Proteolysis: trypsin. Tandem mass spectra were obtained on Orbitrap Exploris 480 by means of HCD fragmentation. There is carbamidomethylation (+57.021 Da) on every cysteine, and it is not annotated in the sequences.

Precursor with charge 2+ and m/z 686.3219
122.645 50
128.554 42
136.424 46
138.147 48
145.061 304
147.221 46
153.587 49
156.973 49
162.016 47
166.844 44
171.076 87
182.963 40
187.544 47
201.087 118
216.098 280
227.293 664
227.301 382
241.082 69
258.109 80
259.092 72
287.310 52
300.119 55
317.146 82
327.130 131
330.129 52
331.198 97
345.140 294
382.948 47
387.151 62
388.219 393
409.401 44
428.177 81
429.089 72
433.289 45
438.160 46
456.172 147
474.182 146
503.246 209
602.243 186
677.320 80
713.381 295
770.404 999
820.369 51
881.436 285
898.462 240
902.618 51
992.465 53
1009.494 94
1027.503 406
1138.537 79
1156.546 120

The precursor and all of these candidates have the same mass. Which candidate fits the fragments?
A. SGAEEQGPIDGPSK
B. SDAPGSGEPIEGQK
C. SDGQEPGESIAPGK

The answer is SGAEEQGPIDGPSK, option A.

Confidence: 99%
Annotation: 145.061: b2+; 201.087: internal-AE; 216.098: b3+; 241.082: internal-EE-H2O; 258.109: internal-EQ; 259.092: internal-EE; 317.146: a4+; 327.130: b4-H2O+; 330.129: internal-AEE; 331.198: y3+; 345.140: b4+; 387.151: internal-EEQ; 388.219: y4+; 456.172: b5-H2O+; 474.182: b5+; 503.246: y5+; 602.243: b6+; 677.320: parent-H2O++; 713.381: y7+; 770.404: y8+; 881.436: y9-NH3+; 898.462: y9+; 1009.494: y10-H2O+; 1027.503: y10+; 1138.537: y11-H2O+; 1156.546: y11+